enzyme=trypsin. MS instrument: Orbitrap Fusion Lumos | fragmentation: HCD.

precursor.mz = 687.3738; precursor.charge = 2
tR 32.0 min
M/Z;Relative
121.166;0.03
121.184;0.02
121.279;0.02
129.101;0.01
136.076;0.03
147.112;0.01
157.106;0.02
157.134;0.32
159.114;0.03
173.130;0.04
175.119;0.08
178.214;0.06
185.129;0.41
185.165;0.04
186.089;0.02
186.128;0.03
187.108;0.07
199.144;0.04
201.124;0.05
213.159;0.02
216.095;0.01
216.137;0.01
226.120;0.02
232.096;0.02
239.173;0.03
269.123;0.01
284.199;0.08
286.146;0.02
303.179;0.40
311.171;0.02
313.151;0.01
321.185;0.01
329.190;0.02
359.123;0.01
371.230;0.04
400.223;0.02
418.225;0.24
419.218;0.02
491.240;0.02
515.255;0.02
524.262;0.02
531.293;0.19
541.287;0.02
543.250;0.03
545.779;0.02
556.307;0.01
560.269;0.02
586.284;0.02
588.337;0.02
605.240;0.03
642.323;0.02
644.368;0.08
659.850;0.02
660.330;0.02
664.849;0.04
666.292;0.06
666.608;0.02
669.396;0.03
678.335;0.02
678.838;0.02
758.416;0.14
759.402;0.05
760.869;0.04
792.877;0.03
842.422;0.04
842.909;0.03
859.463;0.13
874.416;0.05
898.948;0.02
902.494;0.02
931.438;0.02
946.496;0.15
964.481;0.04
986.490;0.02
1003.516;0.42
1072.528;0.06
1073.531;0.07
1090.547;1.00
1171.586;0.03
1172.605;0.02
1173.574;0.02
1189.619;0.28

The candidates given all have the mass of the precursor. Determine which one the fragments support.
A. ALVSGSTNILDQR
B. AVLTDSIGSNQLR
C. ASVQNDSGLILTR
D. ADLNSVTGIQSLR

ALVSGSTNILDQR, choice A. Matched b and y ions stand at 14 for A, 4 for B, 1 for C and 1 for D.

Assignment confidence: confident, 99%
Ion assignments:
157.134,a2
159.114,int(VS-CO)
175.119,y1
185.129,b2
185.165,int(LV-CO)
187.108,int(VS)
213.159,int(LV)
284.199,b3
303.179,y2
371.230,b4
531.293,y4
545.779,y10^2
644.368,y5
758.416,y6
859.463,y7
946.496,y8
986.490,y9-NH3
1003.516,y9
1072.528,y10-H2O
1073.531,y10-NH3
1090.547,y10
1172.605,y11-NH3
1189.619,y11